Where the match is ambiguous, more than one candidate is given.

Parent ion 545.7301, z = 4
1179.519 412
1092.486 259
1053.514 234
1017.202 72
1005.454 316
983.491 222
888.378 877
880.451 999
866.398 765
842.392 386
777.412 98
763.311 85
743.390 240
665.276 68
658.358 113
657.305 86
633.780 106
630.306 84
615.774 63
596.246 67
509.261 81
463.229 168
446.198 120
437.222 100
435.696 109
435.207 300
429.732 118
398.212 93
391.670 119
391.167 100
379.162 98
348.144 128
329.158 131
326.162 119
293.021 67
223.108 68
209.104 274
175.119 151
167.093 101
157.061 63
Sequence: GEQHGSSSGSSSSYGQH[Carbamidomethyl]GSGSR
Match confidence: 0.40
Close rivals: anything else (confidence 0.60)
Ion assignments: 175.119 is y1; 463.229 is y5; 657.305 is y6; 329.158 is y6++; 842.392 is y8; 1005.454 is y9; 1092.486 is y10; 1179.519 is y11; 633.780 is y12++; 596.246 is b6; 446.198 is y5-NH3; 223.108 is y5-H2O++

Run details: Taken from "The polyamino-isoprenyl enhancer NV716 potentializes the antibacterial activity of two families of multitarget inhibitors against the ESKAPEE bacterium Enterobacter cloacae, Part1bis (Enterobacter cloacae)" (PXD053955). Organism(s): Enterobacter cloacae. The sample: strain: ATCC 23355; material: cell lysate; extract: streptavidin enrichment of click-labelled proteins. The digesting enzyme was trypsin. These spectra were measured on Q Exactive Plus. Peaks come from MaxQuant's processed lists, in which most multiply charged fragments are given as 1+.